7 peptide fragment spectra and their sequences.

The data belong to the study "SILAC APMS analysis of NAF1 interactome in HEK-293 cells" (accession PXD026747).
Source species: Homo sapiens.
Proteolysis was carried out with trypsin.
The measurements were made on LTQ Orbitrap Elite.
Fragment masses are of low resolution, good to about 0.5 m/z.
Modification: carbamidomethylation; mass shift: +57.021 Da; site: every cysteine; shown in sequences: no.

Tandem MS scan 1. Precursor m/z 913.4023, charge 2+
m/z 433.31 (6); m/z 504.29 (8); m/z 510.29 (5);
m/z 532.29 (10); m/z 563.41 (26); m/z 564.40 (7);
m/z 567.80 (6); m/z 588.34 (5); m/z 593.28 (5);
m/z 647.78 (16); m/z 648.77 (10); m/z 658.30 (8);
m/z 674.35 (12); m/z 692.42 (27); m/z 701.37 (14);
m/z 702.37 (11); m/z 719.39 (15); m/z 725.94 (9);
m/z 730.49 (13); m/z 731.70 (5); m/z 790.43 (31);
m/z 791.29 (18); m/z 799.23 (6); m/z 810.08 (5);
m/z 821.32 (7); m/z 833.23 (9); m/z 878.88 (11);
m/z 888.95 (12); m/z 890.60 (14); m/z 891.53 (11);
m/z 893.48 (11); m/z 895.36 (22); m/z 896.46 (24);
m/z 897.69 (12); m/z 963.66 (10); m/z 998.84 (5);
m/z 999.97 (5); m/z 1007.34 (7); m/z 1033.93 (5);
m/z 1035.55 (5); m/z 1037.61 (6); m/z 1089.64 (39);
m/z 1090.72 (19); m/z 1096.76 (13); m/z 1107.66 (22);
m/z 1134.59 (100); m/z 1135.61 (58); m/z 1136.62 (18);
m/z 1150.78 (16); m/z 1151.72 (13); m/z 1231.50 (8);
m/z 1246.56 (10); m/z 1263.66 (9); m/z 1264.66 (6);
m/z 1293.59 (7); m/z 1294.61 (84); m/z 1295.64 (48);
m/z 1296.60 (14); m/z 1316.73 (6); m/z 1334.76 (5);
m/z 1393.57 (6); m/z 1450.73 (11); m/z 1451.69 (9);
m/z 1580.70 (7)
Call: FVEGVCPFCGYEEAR(+6) (99%)
Explained intensity: 49%
Cleavages seen: 9 of 14
From protein: Methionine--tRNA ligase, cytoplasmic (MARS1, P56192)
Taxon: Homo sapiens
Measured neutral mass: 1824.790 Da
Matched peaks:
* 433.31 = b4
* 510.29 = y4
* 532.29 = b5
* 567.80 = y9^2+
* 647.78 = y10^2+
* 674.35 = b6-H2O
* 692.42 = b6
* 725.94 = y12^2+
* 730.49 = y6
* 790.43 = y13^2+
* 890.60 = y7
* 1037.61 = y8
* 1134.59 = y9
* 1135.61 = y9 M+1
* 1294.61 = y10
* 1295.64 = y10 M+1
* 1316.73 = b11
* 1393.57 = y11
* 1450.73 = y12
* 1451.69 = y12 M+1

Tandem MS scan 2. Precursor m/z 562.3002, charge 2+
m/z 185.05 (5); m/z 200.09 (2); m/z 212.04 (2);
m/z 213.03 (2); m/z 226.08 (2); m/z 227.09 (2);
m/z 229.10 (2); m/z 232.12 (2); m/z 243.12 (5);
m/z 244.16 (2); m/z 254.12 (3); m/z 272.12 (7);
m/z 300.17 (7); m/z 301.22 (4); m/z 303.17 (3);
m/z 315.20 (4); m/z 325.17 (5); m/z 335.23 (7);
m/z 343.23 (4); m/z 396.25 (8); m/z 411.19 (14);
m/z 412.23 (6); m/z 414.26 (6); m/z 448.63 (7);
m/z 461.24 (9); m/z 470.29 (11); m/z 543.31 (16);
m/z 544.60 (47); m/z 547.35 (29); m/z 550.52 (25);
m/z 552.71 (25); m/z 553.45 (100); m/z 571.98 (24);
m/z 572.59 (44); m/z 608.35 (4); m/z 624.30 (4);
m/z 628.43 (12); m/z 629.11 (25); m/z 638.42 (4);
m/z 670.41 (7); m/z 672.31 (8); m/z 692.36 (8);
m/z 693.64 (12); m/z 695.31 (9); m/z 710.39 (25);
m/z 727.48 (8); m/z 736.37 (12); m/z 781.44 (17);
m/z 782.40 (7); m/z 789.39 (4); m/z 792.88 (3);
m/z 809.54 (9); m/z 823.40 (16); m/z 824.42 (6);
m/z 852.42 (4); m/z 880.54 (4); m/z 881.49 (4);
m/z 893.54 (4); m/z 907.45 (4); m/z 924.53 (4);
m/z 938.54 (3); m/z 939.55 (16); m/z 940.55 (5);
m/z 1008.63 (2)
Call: LASAAYPDPSK(+4) (99%)
Explained intensity: 41%
Cleavages seen: 6 of 10
From protein: Tyrosine--tRNA ligase, cytoplasmic (YARS1, P54577)
Taxon: Homo sapiens
Measured neutral mass: 1122.586 Da
Matched peaks:
* 185.05 = b2
* 254.12 = b3-H2O
* 272.12 = b3
* 315.20 = a4
* 325.17 = b4-H2O
* 335.23 = y3
* 343.23 = b4
* 396.25 = b5-H2O
* 414.26 = b5
* 461.24 = y9-H2O^2+
* 470.29 = y9^2+
* 547.35 = y5
* 553.45 = prec-H2O^2+
* 692.36 = y6-H2O
* 710.39 = y6
* 781.44 = y7
* 782.40 = y7 M+1
* 789.39 = b8
* 852.42 = y8
* 939.55 = y9
* 940.55 = y9 M+1

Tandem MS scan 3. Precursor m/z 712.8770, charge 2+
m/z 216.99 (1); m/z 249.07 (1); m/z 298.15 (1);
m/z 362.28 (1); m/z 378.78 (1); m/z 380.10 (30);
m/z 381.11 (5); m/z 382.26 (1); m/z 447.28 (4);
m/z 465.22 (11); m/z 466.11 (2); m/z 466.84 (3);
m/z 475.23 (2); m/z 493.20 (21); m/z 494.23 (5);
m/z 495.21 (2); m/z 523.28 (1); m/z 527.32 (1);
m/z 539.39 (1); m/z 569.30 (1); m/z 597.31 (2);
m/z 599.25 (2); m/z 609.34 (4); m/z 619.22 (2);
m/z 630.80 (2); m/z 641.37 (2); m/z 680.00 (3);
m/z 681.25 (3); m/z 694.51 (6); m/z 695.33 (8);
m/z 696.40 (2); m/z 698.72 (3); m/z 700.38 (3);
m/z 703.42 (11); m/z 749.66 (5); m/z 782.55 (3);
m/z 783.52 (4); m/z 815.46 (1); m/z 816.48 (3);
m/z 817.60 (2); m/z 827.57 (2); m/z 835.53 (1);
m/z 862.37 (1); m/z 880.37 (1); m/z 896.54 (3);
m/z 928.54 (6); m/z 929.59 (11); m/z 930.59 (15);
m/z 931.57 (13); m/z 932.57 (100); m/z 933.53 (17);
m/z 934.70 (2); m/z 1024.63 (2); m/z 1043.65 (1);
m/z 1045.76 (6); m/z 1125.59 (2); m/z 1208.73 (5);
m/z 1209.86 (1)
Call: TDYIPLLDVDEK(+4) (99%)
Explained intensity: 62%
Cleavages seen: 5 of 11
From protein: Microtubule-associated protein 4 (MAP4, P27816)
Taxon: Homo sapiens
Measured neutral mass: 1423.739 Da
Matched peaks:
* 380.10 = b3
* 381.11 = b3 M+1
* 465.22 = a4
* 466.84 = y8^2+
* 475.23 = b4-H2O
* 493.20 = b4
* 609.34 = y5
* 703.42 = b6
* 816.48 = b7
* 817.60 = b7 M+1
* 932.57 = y8
* 933.53 = y8 M+1
* 1045.76 = y9
* 1208.73 = y10
* 1209.86 = y10 M+1

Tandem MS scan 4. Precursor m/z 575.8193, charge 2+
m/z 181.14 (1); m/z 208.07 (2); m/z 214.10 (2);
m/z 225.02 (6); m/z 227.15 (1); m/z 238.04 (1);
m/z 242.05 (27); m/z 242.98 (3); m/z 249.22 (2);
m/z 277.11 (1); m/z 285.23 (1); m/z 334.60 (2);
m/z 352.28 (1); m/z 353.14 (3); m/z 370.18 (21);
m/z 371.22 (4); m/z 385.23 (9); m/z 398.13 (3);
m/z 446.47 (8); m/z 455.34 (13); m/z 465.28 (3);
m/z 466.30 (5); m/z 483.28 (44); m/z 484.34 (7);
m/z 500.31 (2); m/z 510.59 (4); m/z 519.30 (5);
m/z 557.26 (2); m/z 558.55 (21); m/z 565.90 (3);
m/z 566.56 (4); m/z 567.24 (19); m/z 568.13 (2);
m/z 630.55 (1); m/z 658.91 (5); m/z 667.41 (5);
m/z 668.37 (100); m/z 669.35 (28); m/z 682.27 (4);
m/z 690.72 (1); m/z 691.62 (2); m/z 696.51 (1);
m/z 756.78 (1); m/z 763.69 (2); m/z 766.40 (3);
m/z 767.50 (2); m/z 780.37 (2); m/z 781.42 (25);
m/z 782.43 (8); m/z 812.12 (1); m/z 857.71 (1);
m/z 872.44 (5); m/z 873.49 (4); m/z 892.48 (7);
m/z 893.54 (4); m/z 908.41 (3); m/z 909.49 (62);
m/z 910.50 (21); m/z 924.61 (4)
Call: LQQLPADFGR(+6) (99%)
Explained intensity: 78%
Cleavages seen: 6 of 9
From protein: Leucine-rich repeat-containing protein 59 (LRRC59, Q96AG4)
Taxon: Homo sapiens
Measured neutral mass: 1149.624 Da
Matched peaks:
* 181.14 = y1
* 225.02 = b2-NH3
* 242.05 = b2
* 334.60 = y6^2+
* 353.14 = b3-NH3
* 370.18 = b3
* 371.22 = b3 M+1
* 385.23 = y3
* 446.47 = y8-H2O^2+
* 455.34 = a4 or y8^2+
* 465.28 = b4-H2O
* 466.30 = b4-NH3
* 483.28 = b4
* 484.34 = b4 M+1
* 519.30 = y9^2+
* 668.37 = y6
* 669.35 = y6 M+1
* 766.40 = b7
* 767.50 = b7 M+1
* 781.42 = y7
* 782.43 = y7 M+1
* 892.48 = y8-NH3
* 893.54 = y8-NH3 M+1
* 909.49 = y8
* 910.50 = y8 M+1

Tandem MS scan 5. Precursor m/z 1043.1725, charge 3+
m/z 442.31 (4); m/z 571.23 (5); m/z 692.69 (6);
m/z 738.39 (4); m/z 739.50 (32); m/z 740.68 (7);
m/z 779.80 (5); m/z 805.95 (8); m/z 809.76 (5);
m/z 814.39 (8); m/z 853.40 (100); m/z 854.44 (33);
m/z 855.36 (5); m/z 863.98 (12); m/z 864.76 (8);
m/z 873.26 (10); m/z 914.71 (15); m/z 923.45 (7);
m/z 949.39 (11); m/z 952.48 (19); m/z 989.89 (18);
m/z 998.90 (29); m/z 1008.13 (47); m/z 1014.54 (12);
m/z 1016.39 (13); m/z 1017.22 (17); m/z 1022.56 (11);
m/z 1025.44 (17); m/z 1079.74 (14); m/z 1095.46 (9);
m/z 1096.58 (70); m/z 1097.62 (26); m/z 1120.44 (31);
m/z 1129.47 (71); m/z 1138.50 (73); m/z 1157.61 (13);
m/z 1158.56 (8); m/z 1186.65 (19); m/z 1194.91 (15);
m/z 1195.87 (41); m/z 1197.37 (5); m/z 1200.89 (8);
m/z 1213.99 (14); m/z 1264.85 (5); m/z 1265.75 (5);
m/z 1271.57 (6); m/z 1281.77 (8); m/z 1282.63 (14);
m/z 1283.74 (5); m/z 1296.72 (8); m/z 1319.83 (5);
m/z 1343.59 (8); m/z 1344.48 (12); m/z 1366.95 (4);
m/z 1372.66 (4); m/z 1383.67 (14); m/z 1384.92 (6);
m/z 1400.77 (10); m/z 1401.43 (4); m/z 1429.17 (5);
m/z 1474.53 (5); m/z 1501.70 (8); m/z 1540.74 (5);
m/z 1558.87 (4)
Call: TEQGGAHFSVSSLAEGSVTSVGSVNPAENFR(+6) (99%)
Explained intensity: 57%
Cleavages seen: 12 of 30
From protein: X-ray repair cross-complementing protein 5 (XRCC5, P13010)
Taxon: Homo sapiens
Measured neutral mass: 3126.496 Da
Matched peaks:
* 442.31 = y3
* 571.23 = y4
* 739.50 = y6
* 740.68 = y6 M+1
* 779.80 = b16^2+
* 853.40 = y7
* 854.44 = y7 M+1
* 863.98 = b18-H2O^2+
* 873.26 = b18^2+
* 923.45 = b19^2+
* 952.48 = y8
* 1016.39 = b21^2+
* 1022.56 = y9-NH3
* 1096.58 = y10
* 1097.62 = y10 M+1
* 1129.47 = b24-NH3^2+ or b24-H2O^2+
* 1138.50 = b24^2+
* 1194.91 = b25^2+
* 1282.63 = y12
* 1283.74 = y12 M+1
* 1343.59 = b28^2+
* 1372.66 = b14
* 1383.67 = y13
* 1400.77 = b29^2+
* 1501.70 = b15
* 1540.74 = b16-H2O

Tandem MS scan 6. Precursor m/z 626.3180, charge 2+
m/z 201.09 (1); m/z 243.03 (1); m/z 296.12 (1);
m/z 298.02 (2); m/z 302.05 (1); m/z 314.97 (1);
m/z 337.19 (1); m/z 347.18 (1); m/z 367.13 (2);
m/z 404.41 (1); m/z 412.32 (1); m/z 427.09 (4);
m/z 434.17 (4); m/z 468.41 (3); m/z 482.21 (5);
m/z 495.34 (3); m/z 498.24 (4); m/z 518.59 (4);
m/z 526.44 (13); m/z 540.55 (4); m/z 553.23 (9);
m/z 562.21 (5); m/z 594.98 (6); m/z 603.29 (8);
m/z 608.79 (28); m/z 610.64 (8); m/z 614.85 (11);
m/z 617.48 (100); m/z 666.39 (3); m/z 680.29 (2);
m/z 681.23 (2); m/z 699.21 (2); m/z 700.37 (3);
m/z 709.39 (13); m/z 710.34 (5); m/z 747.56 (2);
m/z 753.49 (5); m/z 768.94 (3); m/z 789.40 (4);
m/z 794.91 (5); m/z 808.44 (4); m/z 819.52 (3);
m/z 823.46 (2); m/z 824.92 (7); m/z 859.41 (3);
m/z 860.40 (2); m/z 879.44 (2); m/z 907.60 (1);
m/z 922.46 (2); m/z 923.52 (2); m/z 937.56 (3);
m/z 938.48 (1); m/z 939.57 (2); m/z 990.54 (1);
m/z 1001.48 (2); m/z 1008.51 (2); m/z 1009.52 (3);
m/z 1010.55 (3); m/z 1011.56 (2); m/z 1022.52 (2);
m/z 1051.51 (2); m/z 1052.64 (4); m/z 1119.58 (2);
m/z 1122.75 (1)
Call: SLEQQLADADR(+6) (99%)
Explained intensity: 43%
Cleavages seen: 6 of 10
From protein: Uveal autoantigen with coiled-coil domains and ankyrin repeats (UACA, Q9BZF9)
Taxon: Homo sapiens
Measured neutral mass: 1250.621 Da
Matched peaks:
* 367.13 = y3
* 482.21 = y4
* 526.44 = y9^2+
* 553.23 = y5
* 617.48 = prec-H2O^2+
* 666.39 = y6
* 681.23 = b6-H2O
* 699.21 = b6
* 753.49 = b7-NH3
* 922.46 = y8
* 923.52 = y8 M+1
* 1051.51 = y9

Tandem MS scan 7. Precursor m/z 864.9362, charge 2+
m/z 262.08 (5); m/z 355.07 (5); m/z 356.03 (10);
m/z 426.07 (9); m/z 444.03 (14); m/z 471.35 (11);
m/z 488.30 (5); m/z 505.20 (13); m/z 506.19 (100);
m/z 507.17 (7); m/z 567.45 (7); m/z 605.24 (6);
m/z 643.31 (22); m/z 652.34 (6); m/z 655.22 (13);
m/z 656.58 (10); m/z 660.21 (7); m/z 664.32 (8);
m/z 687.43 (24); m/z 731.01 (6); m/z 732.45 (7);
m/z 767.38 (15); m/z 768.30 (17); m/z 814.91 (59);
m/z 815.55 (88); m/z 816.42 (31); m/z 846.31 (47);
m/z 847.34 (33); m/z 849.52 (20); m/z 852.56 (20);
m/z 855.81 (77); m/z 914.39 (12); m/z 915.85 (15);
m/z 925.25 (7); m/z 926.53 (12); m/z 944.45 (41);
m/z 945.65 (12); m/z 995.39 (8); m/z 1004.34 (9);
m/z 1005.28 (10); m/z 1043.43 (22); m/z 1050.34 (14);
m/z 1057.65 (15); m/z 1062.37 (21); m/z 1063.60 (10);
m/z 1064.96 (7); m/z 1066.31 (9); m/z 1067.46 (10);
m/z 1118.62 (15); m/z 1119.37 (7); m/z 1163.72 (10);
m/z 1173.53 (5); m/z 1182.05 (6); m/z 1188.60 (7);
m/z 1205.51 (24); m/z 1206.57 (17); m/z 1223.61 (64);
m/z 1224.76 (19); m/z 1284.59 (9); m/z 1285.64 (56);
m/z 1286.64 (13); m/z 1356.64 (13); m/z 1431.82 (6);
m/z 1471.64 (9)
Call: QEDAPMIEPLVPEEK(+4) (99%)
Explained intensity: 59%
Cleavages seen: 9 of 14
From protein: Isoform 2 of Band 4.1-like protein 3 (EPB41L3, Q9Y2J2-2)
Taxon: Homo sapiens
Measured neutral mass: 1727.858 Da
Matched peaks:
* 262.08 = y2-H2O
* 355.07 = b3-H2O
* 356.03 = b3-NH3
* 426.07 = b4-H2O
* 444.03 = b4
* 488.30 = y4-H2O
* 506.19 = y4
* 507.17 = y4 M+1
* 605.24 = y5
* 643.31 = y11^2+
* 655.22 = b6-NH3
* 767.38 = b7-H2O
* 768.30 = b7-NH3
* 815.55 = y7
* 816.42 = y7 M+1
* 855.81 = prec-H2O^2+
* 914.39 = b8
* 926.53 = y8-H2O
* 944.45 = y8
* 1057.65 = y9
* 1188.60 = y10
* 1205.51 = b11-H2O
* 1223.61 = b11
* 1224.76 = b11 M+1
* 1285.64 = y11
* 1286.64 = y11 M+1
* 1356.64 = y12
* 1431.82 = b13-H2O
* 1471.64 = y13